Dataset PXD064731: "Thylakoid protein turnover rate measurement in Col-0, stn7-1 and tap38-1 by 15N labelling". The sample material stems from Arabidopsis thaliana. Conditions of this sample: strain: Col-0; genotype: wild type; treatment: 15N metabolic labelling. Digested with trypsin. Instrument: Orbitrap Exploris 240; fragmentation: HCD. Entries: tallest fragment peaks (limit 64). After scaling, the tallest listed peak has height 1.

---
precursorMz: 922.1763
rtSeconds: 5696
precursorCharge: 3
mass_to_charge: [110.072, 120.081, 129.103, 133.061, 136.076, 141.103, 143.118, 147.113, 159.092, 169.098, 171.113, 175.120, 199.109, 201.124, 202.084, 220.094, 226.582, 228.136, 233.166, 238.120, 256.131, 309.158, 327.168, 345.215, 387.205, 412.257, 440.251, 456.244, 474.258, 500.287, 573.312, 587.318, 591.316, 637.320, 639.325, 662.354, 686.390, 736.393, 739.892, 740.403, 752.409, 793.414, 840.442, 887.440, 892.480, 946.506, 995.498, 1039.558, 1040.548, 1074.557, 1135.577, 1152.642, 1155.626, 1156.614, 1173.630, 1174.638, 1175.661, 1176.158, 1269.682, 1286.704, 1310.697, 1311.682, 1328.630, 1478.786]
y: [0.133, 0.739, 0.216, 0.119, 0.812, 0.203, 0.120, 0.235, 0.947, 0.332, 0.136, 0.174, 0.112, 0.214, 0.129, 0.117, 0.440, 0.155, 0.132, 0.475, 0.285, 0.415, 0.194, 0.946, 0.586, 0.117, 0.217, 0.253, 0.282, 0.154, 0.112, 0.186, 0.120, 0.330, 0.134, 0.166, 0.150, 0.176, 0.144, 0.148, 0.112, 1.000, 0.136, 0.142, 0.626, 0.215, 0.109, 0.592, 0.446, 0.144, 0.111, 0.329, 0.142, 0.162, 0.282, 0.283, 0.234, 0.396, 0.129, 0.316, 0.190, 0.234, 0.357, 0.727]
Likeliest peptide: GLYSGLAGNIAGVLPASALFVGVYEPTK [0.99]
Molecular formula: C129H202N30O37
Mass error: +8.1 ppm
Intensity explained: 65%
Backbone bonds with an ion: 17 of 27
Measured neutral mass: 2763.507 Da
Fragment assignments: 147.113 = y1, 345.215 = y3, 474.258 = y4, 637.320 = y5, 736.393 = y6, 793.414 = y7, 892.480 = y8, 1039.558 = y9, 1152.642 = y10, 1310.697 = y12, 1478.786 = y14, 739.892 = y14^2+, 171.113 = b2, 591.316 = b6, 662.354 = b7, 946.506 = b10, 1074.557 = b12, 1173.630 = b13, 1286.704 = b14, 129.103 = y1-H2O, 456.244 = y4-H2O, 573.312 = b6-H2O, 1155.626 = b13-H2O, 1156.614 = b13-NH3, 1269.682 = b14-NH3, 143.118 = a2, 141.103 = int PA-CO, 169.098 = int PA, 199.109 = int PT, 228.136 = int NI, 238.120 = int PAS-H2O, 256.131 = int PAS, 327.168 = int PASA, 440.251 = int PASAL, 587.318 = int PASALF, 120.081 = immonium F, 136.076 = immonium Y, 1174.638 = b13 M+1